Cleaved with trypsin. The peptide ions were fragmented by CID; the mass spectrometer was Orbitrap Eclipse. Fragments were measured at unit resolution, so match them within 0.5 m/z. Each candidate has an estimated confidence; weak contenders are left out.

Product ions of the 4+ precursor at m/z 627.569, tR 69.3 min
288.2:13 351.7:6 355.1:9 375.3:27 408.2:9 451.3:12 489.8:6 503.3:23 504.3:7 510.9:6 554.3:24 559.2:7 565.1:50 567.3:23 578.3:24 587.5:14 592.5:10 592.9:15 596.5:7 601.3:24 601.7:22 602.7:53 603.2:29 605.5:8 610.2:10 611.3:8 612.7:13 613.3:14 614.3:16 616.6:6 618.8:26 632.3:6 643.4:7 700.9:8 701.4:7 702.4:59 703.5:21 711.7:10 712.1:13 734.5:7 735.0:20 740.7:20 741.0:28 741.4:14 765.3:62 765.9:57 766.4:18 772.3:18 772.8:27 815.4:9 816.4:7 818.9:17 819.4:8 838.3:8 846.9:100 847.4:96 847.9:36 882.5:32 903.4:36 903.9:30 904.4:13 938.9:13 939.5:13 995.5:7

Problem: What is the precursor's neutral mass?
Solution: M = (m/z − 1.00728) × 4 = 2506.247 Da.

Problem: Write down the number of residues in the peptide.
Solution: A total of 19 residues.

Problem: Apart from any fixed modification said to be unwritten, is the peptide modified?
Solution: Yes. Modification entry: a TMTpro tag on the N-terminus and carbamidomethylation on C4.

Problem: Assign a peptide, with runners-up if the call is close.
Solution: [TMTpro]-HLVC[Carbamidomethyl]LGEGDDEYLAQQSIR
Reliability: 99%

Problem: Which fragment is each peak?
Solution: 288.2 y2; 351.7 y6^2; 375.3 y3; 408.2 y7^2 or b4^2; 489.8 y8^2; 503.3 y4; 504.3 y4 isotope; 554.3 y9^2; 613.3 y5-18; 614.3 y5-17; 643.4 b9^2; 700.9 b10^2; 702.4 y6; 703.5 y6 isotope; 765.3 b11^2; 815.4 y7; 846.9 b12^2; 903.4 b13^2; 938.9 b14^2

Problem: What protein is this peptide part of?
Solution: Desferrioxamine E biosynthesis protein DesD, Siderophore synthetase superfamily, group C, Siderophore synthetase component, ligase (KY5_2924, A0A291Q8I5), residues 257 to 275.

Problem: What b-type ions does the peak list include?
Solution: b9, b10, b11, b12, b13 and b14.

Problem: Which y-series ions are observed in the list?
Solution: y2, y3, y4, y6, y7, y8 and y9.